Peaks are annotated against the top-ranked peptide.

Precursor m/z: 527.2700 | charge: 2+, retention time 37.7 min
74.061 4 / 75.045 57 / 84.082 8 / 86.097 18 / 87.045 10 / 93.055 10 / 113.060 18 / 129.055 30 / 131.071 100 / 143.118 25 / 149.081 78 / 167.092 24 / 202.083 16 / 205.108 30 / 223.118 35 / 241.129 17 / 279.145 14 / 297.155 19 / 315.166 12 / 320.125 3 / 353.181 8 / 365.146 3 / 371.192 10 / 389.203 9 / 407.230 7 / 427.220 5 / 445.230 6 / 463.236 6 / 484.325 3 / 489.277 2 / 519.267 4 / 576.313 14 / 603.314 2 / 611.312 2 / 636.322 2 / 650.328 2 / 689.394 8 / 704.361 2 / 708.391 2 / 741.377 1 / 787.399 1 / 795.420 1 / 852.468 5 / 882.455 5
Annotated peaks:
489.28	y4
576.31	y5 +S
689.39	y6 +L
852.47	y7 +Y
202.08	b2 +SN
365.15	b3 +Y
86.10	imm L/I
Candidates, best first:
#1 SNYLSNISR, 0.90
Chemical formula: C44H72N14O16; Monoisotopic mass: 1052.5251 Da; Mass error: +0.4 ppm; Cleavages seen: 4 of 8; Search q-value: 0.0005; Protein match: U5 small nuclear ribonucleoprotein component, putative (PF3D7_1003800, Q8IJZ9); Protein positions: 224-232; Observed mass: 1052.525 Da

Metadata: Sample species: Plasmodium falciparum 3D7. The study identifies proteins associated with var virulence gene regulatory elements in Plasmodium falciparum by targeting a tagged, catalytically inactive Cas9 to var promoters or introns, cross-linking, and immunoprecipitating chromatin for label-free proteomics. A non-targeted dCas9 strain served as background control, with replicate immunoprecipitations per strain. Formaldehyde cross-linked ring-stage parasites, nuclear chromatin sonicated, anti-HA immunoprecipitation of dCas9-3HA, on-bead trypsin/LysC digestion, C18 StageTip desalting; nanoLC-MS/MS data-dependent label-free on Q Exactive HF-X. Sample conditions: strain: 3D7. For digestion, trypsin was used. Mass spectrometer: Q Exactive HF-X. Fragmentation method: HCD.